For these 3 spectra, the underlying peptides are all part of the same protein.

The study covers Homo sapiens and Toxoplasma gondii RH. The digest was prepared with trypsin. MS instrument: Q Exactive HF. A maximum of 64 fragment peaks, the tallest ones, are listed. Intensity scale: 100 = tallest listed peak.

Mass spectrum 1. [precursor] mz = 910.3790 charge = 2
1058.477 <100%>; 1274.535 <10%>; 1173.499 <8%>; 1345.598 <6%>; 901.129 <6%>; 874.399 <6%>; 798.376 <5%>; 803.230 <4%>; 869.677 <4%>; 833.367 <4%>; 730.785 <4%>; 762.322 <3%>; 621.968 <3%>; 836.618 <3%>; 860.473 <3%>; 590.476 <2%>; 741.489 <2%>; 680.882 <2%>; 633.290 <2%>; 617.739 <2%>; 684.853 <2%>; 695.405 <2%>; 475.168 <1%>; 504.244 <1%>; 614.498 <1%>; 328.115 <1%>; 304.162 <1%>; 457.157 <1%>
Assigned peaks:
ion	m/z
y2 +ER	304.162
y4 +AE	504.244
y5 +E	633.290
y6 +E	762.322
y7 +A	833.367
y9 +PQ	1058.477
y10 +D	1173.499
y11 +T	1274.535
y12 +A	1345.598
b4	475.168
b3-18	328.115
b4-18	457.157
Peptide call: DTEEATDPQAEEAEER [0.99]

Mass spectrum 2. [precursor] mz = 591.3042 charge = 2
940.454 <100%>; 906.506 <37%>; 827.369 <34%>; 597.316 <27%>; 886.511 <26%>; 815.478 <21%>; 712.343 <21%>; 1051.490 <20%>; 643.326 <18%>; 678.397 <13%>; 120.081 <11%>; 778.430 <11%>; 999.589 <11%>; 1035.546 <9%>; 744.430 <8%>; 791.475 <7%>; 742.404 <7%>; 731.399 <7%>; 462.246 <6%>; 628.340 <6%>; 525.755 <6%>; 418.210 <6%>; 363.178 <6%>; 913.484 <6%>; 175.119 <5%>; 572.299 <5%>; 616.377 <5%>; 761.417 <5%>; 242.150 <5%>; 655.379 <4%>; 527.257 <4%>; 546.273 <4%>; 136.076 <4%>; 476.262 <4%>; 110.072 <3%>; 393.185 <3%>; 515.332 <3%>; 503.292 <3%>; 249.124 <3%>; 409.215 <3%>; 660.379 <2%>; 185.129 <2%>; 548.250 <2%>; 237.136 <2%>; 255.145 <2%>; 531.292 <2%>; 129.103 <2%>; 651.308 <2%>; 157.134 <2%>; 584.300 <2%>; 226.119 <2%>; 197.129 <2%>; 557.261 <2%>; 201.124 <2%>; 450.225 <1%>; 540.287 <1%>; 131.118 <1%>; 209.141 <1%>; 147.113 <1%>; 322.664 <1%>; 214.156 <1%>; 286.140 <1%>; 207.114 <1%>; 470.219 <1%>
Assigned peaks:
ion	m/z
y1 +R	175.119
y5	597.316
y6 +D	712.343
y7 +D	827.369
y8 +L	940.454
b2 +IQ	242.150
y9-17	1051.490
y9-18^2	525.755
a2	214.156
F immonium	120.081
Peptide call: IQLDDGFAFR [0.99]

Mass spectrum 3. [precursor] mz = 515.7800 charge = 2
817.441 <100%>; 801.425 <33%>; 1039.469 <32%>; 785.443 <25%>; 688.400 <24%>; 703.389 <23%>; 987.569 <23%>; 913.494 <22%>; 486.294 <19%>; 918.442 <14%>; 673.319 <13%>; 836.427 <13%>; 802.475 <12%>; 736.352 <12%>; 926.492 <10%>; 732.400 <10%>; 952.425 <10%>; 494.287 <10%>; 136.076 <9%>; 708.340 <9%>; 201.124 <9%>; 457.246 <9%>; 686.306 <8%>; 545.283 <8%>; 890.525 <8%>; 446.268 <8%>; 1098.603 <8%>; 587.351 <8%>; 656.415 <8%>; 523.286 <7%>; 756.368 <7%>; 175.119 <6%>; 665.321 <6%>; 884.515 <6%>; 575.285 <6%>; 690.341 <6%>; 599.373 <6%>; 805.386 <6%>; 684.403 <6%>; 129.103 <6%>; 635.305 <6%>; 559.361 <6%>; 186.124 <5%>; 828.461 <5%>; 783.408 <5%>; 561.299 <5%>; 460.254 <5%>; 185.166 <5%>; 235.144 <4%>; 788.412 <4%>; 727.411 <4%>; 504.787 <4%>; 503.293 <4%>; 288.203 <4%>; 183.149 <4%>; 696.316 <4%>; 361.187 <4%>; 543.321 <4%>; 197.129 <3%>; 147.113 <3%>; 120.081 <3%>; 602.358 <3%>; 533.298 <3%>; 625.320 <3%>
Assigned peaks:
ion	m/z
y1 +R	175.119
y4 +LSA	446.268
y5 +I	559.361
y6 +E	688.400
y7 +E	817.441
a2	186.124
Peptide call: NVEEILSAR [0.99]

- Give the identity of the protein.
  PhoD-like phosphatase (BN1205_056090, B9QIR8, Toxoplasma gondii).

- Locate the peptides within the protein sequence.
  IQLDDGFAFR (273-282), DTEEATDPQAEEAEER (658-673), NVEEILSAR (1062-1070).

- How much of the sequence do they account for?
  Of 1214 residues, they cover 35 (3%).